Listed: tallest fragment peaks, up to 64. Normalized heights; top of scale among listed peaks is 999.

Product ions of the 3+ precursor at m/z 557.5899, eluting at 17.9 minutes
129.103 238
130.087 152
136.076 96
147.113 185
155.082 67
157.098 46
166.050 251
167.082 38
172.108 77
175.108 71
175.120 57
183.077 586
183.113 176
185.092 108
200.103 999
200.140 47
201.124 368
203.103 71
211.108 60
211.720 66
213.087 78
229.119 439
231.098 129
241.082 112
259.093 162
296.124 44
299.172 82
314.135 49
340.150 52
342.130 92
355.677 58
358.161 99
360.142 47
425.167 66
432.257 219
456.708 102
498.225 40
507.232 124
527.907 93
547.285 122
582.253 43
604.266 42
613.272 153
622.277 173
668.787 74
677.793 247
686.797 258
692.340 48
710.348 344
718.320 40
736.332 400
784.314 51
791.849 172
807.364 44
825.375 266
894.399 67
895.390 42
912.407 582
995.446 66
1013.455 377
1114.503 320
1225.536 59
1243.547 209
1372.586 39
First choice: AQVEETTSDYDREK
Estimated confidence: 99%
PTMs: none | Formula: C68H107N19O30 | Theoretical neutral mass: 1669.7431 Da | Intensity explained: 87% | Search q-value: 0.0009 | Precursor neutral mass: 1669.748 Da
Interpreted peaks: 129.103 = y1-H2O+, 130.087 = y1-NH3+, 136.076 = Imm-Y, 147.113 = y1+, 172.108 = a2+, 175.108 = internal-TT-CO, 183.077 = b2-NH3+, 185.092 = internal-TT-H2O, 200.103 = b2+, 201.124 = internal-VE-CO, 203.103 = internal-TT, 211.108 = internal-VE-H2O, 213.087 = internal-ET-H2O, 229.119 = internal-VE, 231.098 = internal-ET, 241.082 = internal-EE-H2O, 259.093 = internal-EE, 299.172 = b3+, 340.150 = internal-VEE-H2O, 342.130 = internal-EET-H2O, 355.677 = y5++, 358.161 = internal-VEE, 360.142 = internal-EET, 432.257 = y3+, 456.708 = y7++, 498.225 = y8-H2O++, 507.232 = y8++, 547.285 = y4+, 613.272 = y10-H2O++, 622.277 = y10++, 677.793 = y11-H2O++, 686.797 = y11++, 692.340 = y5-H2O+, 710.348 = y5+, 736.332 = y12++, 791.849 = y13-NH3++, 807.364 = y6-H2O+, 825.375 = y6+, 894.399 = y7-H2O+, 912.407 = y7+, 995.446 = y8-H2O+, 1013.455 = y8+, 1114.503 = y9+, 1225.536 = y10-H2O+, 1243.547 = y10+, 1372.586 = y11+

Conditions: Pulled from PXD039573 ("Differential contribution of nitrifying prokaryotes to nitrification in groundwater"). Recorded for this sample: material: groundwater filter biomass (0.2 µm); setting: karstic carbonate rock aquifer groundwater; extract: phenol-chloroform protein extract, in-gel tryptic digest. Cleavage enzyme: trypsin. Fragmentation by HCD; spectra measured on Q Exactive HF.